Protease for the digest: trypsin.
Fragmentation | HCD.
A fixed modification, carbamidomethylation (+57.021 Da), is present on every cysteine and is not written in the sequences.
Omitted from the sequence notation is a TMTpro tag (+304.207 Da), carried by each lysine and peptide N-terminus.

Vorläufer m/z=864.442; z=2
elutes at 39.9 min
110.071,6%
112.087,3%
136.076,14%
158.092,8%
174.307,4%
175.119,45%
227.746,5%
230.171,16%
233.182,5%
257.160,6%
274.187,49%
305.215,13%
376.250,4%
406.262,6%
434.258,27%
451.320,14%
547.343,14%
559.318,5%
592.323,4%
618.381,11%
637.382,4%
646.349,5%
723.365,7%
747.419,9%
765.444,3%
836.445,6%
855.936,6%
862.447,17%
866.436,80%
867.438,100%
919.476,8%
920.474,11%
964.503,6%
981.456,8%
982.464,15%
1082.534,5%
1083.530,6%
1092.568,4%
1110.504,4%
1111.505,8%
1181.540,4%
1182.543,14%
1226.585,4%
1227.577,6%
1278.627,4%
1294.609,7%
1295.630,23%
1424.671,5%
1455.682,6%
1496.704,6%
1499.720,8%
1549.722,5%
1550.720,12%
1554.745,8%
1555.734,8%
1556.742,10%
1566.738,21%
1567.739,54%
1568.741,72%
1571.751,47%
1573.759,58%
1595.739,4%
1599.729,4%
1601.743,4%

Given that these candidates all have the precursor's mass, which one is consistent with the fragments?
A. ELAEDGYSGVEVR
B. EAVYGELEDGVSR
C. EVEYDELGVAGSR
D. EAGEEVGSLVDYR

Choose A, ELAEDGYSGVEVR. b and y ions matched to peaks: 16 for A, 3 for B, 3 for C and 4 for D.

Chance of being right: 99%
Ions assigned: imm R-NH3 112.087; imm Y 136.076; y1-NH3 158.092; y1 175.119; y2-NH3 257.160; y2 274.187; tag ion 305.215; a1 406.262; b1 434.258; b2 547.343; y5 559.318; b3 618.381; y6 646.349; b4 747.419; precursor-NH3 2+ 855.936; b5 862.447; y8 866.436; b6 919.476; y9 981.456; b7 1082.534; b7 isotope 1083.530; y10 1110.504; y11 1181.540; b9 1226.585